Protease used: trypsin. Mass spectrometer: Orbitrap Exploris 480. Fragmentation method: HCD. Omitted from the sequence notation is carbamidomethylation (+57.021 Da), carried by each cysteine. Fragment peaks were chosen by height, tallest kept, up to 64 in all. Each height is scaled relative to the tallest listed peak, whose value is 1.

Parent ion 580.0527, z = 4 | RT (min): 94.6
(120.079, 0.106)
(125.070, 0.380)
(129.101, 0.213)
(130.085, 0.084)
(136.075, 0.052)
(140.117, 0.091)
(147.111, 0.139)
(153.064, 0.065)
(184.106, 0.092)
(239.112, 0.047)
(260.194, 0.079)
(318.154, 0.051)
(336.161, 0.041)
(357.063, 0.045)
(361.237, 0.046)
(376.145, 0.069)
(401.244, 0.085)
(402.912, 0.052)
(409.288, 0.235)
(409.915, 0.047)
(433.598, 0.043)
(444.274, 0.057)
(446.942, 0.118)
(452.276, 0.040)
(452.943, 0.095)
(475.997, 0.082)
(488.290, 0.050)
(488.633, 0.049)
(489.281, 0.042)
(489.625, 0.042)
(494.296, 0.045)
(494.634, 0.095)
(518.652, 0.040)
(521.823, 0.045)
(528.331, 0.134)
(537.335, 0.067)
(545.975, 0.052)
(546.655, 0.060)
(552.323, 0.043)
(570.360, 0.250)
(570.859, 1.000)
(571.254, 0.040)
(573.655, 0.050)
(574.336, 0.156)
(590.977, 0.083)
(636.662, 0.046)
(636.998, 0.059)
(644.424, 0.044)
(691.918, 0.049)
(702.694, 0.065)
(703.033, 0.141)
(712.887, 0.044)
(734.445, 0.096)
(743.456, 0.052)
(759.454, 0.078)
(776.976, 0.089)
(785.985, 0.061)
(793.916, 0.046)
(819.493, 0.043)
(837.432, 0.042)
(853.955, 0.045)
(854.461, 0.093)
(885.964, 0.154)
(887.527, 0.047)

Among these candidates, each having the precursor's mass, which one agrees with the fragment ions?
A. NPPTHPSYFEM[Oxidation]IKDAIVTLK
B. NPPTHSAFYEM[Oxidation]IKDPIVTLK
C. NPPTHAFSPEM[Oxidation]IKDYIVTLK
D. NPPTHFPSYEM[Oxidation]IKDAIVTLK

The peptide is NPPTHPSYFEM[Oxidation]IKDAIVTLK (A).

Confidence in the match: 99%
Identified fragments:
129.101  y_1-H2O
574.336  y_10²⁺
885.964  y_15²⁺
703.033  y_18³⁺ isotope
147.111  y_1
120.079  immonium F
184.106  a_2
130.085  y_1-NH3
590.977  y_15³⁺
260.194  y_2
759.454  y_7
702.694  y_18³⁺
636.998  y_16³⁺ isotope
444.274  y_8²⁺
136.075  immonium Y
318.154  int(PTH-H2O)
636.662  y_16³⁺
793.916  y_13²⁺
361.237  y_3
644.424  y_6
837.432  y_14²⁺
336.161  int(PTH)